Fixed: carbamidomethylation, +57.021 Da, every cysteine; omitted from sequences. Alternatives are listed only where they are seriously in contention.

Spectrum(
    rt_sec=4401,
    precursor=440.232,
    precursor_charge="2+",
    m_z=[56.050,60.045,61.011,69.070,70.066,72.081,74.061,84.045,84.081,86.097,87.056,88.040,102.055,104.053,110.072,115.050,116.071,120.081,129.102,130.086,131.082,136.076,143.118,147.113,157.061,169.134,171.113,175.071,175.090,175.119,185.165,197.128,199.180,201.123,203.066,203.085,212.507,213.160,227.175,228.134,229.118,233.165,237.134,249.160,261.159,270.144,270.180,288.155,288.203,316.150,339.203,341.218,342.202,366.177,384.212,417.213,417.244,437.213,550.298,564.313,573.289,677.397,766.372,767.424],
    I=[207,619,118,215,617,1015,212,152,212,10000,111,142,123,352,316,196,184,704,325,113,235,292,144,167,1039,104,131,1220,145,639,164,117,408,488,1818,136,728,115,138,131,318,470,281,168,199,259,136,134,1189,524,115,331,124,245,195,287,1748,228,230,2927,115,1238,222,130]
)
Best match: SDLFEIR 99%
Modifications: none | Monoisotopic mass: 878.4498 Da | Intensity explained: 69% | Cleavages seen: 5 of 6 | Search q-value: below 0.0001 | From protein: Survival factor 1 (CNAG_00356, J9VGM7) | Organism: Cryptococcus neoformans | Neutral mass: 878.449 Da
Assigned peaks:
60.05  a(1)
84.05  E-H2O immonium
86.10  L/I immonium
88.04  D immonium
102.06  E immonium
120.08  F immonium
175.07  a(2)
175.12  y(1)
201.12  int(DL-CO)
203.07  b(2)
229.12  int(DL)
233.17  int(LF-CO)
261.16  int(LF)
288.16  a(3)
288.20  y(2)
316.15  b(3)
339.20  y(5)²⁺
417.24  y(3)
564.31  y(4)
677.40  y(5)

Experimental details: The sample was sourced from Cryptococcus neoformans VNI. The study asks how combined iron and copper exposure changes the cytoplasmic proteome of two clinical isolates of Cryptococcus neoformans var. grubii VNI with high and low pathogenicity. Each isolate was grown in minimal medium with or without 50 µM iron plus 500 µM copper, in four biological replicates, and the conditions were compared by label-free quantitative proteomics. The sample: strain: clinical isolate 2807 (VNI); material: cytoplasmic protein extract of yeast cells; medium: minimal medium. The proteins had been digested by trypsin. Acquired on Q Exactive HF.